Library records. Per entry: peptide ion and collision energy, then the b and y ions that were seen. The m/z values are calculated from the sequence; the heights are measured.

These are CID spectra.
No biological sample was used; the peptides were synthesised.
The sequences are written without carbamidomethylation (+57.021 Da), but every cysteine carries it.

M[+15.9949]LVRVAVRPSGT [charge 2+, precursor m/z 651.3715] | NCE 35
261.127 [97](b2) 264.119 [5](y3) 308.674 [7](y6^2+) 344.193 [54](y7^2+) 360.195 [143](b3) 361.172 [528](y4) 393.239 [28](b7^2+) 393.727 [53](y8^2+)
471.289 [1000](b8^2+) 471.778 [500](y9^2+) 516.296 [210](b4) 517.273 [443](y5) 519.816 [87](b9^2+) 521.312 [203](y10^2+) 563.332 [202](b10^2+) 577.854 [599](y11^2+)
615.365 [119](b5) 616.341 [241](y6) 686.402 [124](b6) 687.378 [545](y7) 785.470 [385](b7) 786.447 [848](y8) 941.571 [175](b8) 942.548 [92](y9)
1038.624 [3](b9) 1041.616 [14](y10) 1125.656 [8](b10) 1154.700 [9](y11)

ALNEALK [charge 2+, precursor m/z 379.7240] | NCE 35
147.113 [43](y1) 185.128 [252](b2) 260.197 [21](y2) 287.663 [8](y5^2+) 299.171 [15](b3) 331.234 [22](y3) 344.205 [33](y6^2+) 428.214 [12](b4)
460.277 [44](y4) 499.251 [17](b5) 574.320 [1000](y5) 612.335 [48](b6) 687.404 [25](y6)

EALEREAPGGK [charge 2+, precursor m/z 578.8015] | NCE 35
201.087 [34](b2) 204.134 [66](y2) 215.126 [2](y5^2+) 261.156 [85](y3) 300.161 [1](b5^2+) 314.171 [18](b3) 357.698 [60](y7^2+) 358.208 [853](y4)
400.201 [2](b7^2+) 422.220 [29](y8^2+) 429.246 [244](y5) 443.214 [17](b4) 448.727 [6](b8^2+) 477.238 [5](b9^2+) 478.762 [250](y9^2+) 505.749 [27](b10^2+)
514.280 [558](y10^2+) 558.288 [62](y6) 599.315 [64](b5) 714.389 [187](y7) 728.357 [280](b6) 799.394 [1000](b7) 843.432 [139](y8) 896.447 [38](b8)
953.469 [127](b9) 956.516 [89](y9) 1010.490 [244](b10) 1027.553 [9](y10)

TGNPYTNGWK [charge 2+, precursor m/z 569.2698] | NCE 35
159.076 [1](b2) 273.119 [110](b3) 303.156 [1](y5^2+) 333.192 [14](y2) 370.172 [8](b4) 384.687 [9](y6^2+) 390.214 [29](y3) 433.214 [165](y7^2+)
490.235 [294](y8^2+) 504.257 [44](y4) 518.746 [22](y9^2+) 533.235 [28](b5) 605.304 [65](y5) 634.283 [12](b6) 748.326 [8](b7) 768.367 [68](y6)
805.348 [8](b8) 865.420 [1000](y7) 979.463 [57](y8) 991.427 [23](b9) 1036.485 [10](y9)

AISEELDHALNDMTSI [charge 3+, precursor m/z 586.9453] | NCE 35
185.128 [85](b2) 219.134 [9](y2) 272.160 [11](b3) 320.182 [6](y3) 401.203 [4](b4) 448.211 [7](b8^2+) 451.222 [8](y4) 483.730 [15](b9^2+)
501.240 [6](y9^2+) 530.246 [30](b5) 540.272 [26](b10^2+) 566.249 [184](y5) 615.295 [11](y11^2+) 643.330 [9](b6) 654.807 [32](b12^2+) 680.292 [41](y6)
720.327 [21](b13^2+) 744.338 [32](y13^2+) 758.357 [34](b7) 770.851 [254](b14^2+) 787.854 [1000](y14^2+) 793.376 [5](y7) 814.367 [7](b15^2+) 864.413 [4](y8)
895.416 [7](b8) 966.453 [14](b9) 1001.472 [3](y9) 1079.537 [6](b10) 1193.580 [1](b11) 1308.607 [1](b12)